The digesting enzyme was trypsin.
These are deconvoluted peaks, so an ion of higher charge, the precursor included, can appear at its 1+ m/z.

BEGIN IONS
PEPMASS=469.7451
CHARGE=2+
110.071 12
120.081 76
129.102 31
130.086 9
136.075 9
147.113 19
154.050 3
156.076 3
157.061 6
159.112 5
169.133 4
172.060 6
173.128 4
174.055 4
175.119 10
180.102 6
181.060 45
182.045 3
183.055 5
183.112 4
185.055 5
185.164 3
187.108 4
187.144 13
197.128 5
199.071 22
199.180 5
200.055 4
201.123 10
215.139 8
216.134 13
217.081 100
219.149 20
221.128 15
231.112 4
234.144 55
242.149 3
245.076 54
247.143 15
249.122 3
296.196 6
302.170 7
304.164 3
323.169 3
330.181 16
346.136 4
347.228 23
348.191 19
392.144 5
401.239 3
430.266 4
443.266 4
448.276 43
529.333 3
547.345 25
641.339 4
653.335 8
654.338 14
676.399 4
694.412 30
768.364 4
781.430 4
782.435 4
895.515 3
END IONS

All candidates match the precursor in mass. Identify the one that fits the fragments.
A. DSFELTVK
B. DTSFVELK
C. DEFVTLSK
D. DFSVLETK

C, peptide DEFVTLSK. Matches (b and y ions) = 2 for A, 2 for B, 8 for C and 2 for D.

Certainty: 0.99
Peaks accounted for: immonium F at 120.081; y1-H2O at 129.102; y1-NH3 at 130.086; y1 at 147.113; int VT-CO at 173.128; int VT-H2O at 183.112; int TL-CO at 187.144; int TL-H2O at 197.128; int VT at 201.123; int TL at 215.139; y2-H2O at 216.134; a2 at 217.081; int FV-CO at 219.149; y2 at 234.144; b2 at 245.076; int FV at 247.143; int TLS at 302.170; int FVT-H2O at 330.181; y3 at 347.228; int FVT at 348.191; b3 at 392.144; int VTLS at 401.239; y4-H2O at 430.266; y4 at 448.276; y5-H2O at 529.333; y5 at 547.345; y6-H2O at 676.399; y6 at 694.412